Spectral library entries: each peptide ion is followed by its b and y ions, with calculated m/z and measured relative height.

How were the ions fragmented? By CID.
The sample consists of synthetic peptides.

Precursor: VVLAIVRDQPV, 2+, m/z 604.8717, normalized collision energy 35
199.144	3	b2
215.139	37	y2
312.228	6	b3
343.198	4	y3
357.201	1	y6 2+
376.263	8	b7 2+
383.265	10	b4
413.743	2	y7 2+
433.777	3	b8 2+
458.225	10	y4
496.349	26	b5
497.806	15	b9 2+
505.803	23	y9 2+
546.332	61	b10 2+
555.338	29	y10 2+
595.418	96	b6
614.326	19	y5
713.394	28	y6
751.519	13	b7
826.478	16	y7
866.546	7	b8
897.515	14	y8
994.604	100	b9
1010.599	9	y9
1091.657	2	b10

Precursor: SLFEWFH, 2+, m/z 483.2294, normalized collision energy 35
156.077	1	y1
201.123	28	b2
303.145	7	y2
348.192	8	b3
383.171	28	y5 2+
439.713	2	y6 2+
489.224	5	y3
618.267	18	y4
663.314	1	b5
765.336	100	y5

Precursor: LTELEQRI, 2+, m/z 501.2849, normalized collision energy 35
215.139	37	b2
288.203	2	y2
344.182	5	b3
394.219	11	y6 2+
416.262	47	y3
435.738	70	b7 2+
444.743	44	y7 2+
457.266	5	b4
545.304	4	y4
586.308	12	b5
658.388	38	y5
787.431	100	y6
870.468	19	b7
888.479	15	y7

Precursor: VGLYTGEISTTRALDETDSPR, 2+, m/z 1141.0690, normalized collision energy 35
359.204	30	y3
474.231	1	y4
575.278	9	y5
580.289	1	y10 2+
675.357	1	b13 2+
704.321	92	y6
720.356	2	b7
724.852	3	y13 2+
781.394	14	y14 2+
819.348	6	y7
845.916	2	y15 2+
874.427	2	y16 2+
920.472	2	b9
924.950	3	y17 2+
932.432	2	y8
1003.469	8	y9
1006.482	3	y18 2+
1054.013	1	b20 2+
1063.024	2	y19 2+
1122.568	4	b11
1278.669	4	b12
1349.706	2	b13
1462.790	5	b14
1561.782	3	y14
1577.817	100	b15
1706.859	8	b16
1922.934	55	b18

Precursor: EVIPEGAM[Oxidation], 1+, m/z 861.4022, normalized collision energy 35
294.112	1	y3
520.207	100	y5
633.291	8	y6
696.356	8	b7

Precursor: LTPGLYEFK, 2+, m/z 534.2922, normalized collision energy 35
215.139	7	b2
294.181	1	y2
427.226	100	y7 2+
853.445	29	y7

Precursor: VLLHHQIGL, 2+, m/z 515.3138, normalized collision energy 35
189.123	9	y2
213.160	15	b2
302.207	9	y3
326.244	2	b3
352.696	2	y6 2+
364.714	47	b6 2+
409.238	41	y7 2+
421.256	100	b7 2+
430.266	4	y4
449.767	83	b8 2+
463.303	8	b4
465.780	16	y8 2+
567.325	14	y5
600.362	15	b5
704.384	23	y6
728.420	37	b6
817.468	29	y7
841.504	17	b7
898.526	4	b8
930.552	1	y8

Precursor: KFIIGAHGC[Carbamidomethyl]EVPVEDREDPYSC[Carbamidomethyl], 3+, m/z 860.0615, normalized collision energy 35
266.081	7	y2
389.255	2	b3
429.144	2	y3
492.758	2	b9 2+
502.339	3	b4
526.197	23	y4
557.279	15	b10 2+
606.813	36	b11 2+
630.397	3	b6
641.224	4	y5
655.340	6	b12 2+
683.783	20	y11 2+
704.874	5	b13 2+
733.317	3	y12 2+
767.456	6	b7
769.395	4	b14 2+
770.266	5	y6
824.478	5	b8
826.909	6	b15 2+
904.959	5	b16 2+
906.364	4	y15 2+
926.367	5	y7
969.481	6	b17 2+
974.894	3	y16 2+
1010.412	2	y17 2+
1026.994	68	b18 2+
1038.923	4	y18 2+
1041.394	7	y8
1075.520	9	b19 2+
1095.465	9	y19 2+
1113.551	4	b10
1152.007	16	y20 2+
1157.052	100	b20 2+
1170.437	11	y9
1200.568	57	b21 2+
1212.619	31	b11
1225.541	43	y21 2+
1269.505	3	y10
1366.558	46	y11
1465.626	2	y12

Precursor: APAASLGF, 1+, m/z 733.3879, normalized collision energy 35
223.108	2	y2
240.134	23	b3
311.171	17	b4
336.192	5	y3
398.203	21	b5
423.224	7	y4
494.261	14	y5
511.287	100	b6
565.298	4	y6
568.309	66	b7
662.351	10	y7

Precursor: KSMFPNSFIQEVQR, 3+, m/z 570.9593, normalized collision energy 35
175.119	8	y1
216.134	1	b2
266.148	1	y4 2+
296.152	3	b5 2+
303.178	17	y2
330.177	20	y5 2+
347.175	3	b3
353.173	3	b6 2+
386.719	22	y6 2+
396.689	5	b7 2+
402.246	37	y3
460.253	7	y7 2+
470.223	16	b8 2+
494.243	50	b4
503.769	7	y8 2+
526.765	59	b9 2+
531.289	58	y4
560.791	3	y9 2+
591.296	24	b5
609.317	20	y10 2+
655.316	43	b11 2+
659.347	100	y5
682.852	5	y11 2+
705.339	26	b6
748.372	1	y12 2+
768.879	33	b13 2+
772.431	31	y6
791.888	4	y13 2+
792.371	12	b7
919.500	2	y7
939.439	28	b8
1052.523	12	b9
1180.582	2	b10

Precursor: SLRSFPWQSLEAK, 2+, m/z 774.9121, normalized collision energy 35
218.150	4	y2
344.692	2	b6 2+
347.193	8	y3
357.224	11	b3
431.227	1	y7 2+
437.732	3	b7 2+
444.257	10	b4
460.277	14	y4
479.753	3	y8 2+
501.761	4	b8 2+
545.277	11	b9 2+
547.309	30	y5
553.287	2	y9 2+
591.325	54	b5
596.803	1	y10 2+
601.819	6	b10 2+
666.341	13	b11 2+
674.854	6	y11 2+
675.367	15	y6
688.378	12	b6
701.859	7	b12 2+
731.396	13	y12 2+
861.446	5	y7
874.457	32	b7
958.499	52	y8
1002.516	59	b8
1089.548	25	b9
1105.568	7	y9
1192.600	16	y10
1202.632	34	b10
1331.674	100	b11
1402.711	37	b12